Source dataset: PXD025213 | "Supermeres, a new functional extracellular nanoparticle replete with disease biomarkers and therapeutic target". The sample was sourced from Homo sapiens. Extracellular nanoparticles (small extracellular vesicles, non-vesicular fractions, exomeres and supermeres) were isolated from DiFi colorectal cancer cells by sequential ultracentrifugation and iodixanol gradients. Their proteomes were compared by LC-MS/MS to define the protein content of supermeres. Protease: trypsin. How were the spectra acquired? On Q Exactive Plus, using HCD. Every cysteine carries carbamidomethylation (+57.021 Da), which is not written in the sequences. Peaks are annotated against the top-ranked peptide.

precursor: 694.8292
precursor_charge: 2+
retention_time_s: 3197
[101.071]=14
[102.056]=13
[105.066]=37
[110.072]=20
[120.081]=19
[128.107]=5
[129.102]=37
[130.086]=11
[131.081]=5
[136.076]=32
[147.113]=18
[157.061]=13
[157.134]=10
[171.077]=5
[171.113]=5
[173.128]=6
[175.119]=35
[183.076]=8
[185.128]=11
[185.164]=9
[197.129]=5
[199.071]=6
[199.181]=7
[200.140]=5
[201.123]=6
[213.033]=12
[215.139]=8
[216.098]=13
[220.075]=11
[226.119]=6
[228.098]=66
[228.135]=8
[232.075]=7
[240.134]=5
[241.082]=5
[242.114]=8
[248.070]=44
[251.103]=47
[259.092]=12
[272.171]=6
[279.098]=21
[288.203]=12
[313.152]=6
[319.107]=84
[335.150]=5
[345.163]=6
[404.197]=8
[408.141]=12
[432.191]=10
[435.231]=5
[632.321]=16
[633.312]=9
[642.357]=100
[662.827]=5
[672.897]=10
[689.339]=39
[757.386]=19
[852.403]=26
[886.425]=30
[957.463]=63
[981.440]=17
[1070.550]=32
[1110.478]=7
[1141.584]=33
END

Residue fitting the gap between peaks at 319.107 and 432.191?
The gap amounts to 113.084; the matching residue is leucine or isoleucine (L/I) at residue mass 113.084.

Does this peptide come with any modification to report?
The answer is no.

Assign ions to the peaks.
175.12 is y1 +R, 288.20 is y2 +L, 642.36 is y5 +PQE, 757.39 is y6 +D, 886.43 is y7 +E, 957.46 is y8 +A, 1070.55 is y9 +L, 1141.58 is y10 +A, 248.07 is b2 +SC, 319.11 is b3 +A, 432.19 is b4 +L, 220.08 is a2, 404.20 is a4, 157.13 is internal AL-CO, 185.13 is internal AL, 226.12 is internal PQ, 232.08 is internal CA, 101.07 is Imm-Q, 102.06 is Imm-E

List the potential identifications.
SCALAEDPQELR (0.99)

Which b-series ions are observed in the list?
b2, b3 and b4.

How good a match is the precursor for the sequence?
From the calculated m/z, 694.8274, an error of +2.6 ppm follows.

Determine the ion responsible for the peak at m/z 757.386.
It is y6 at m/z 757.386: the last 6 residues (DPQELR), charge 1+.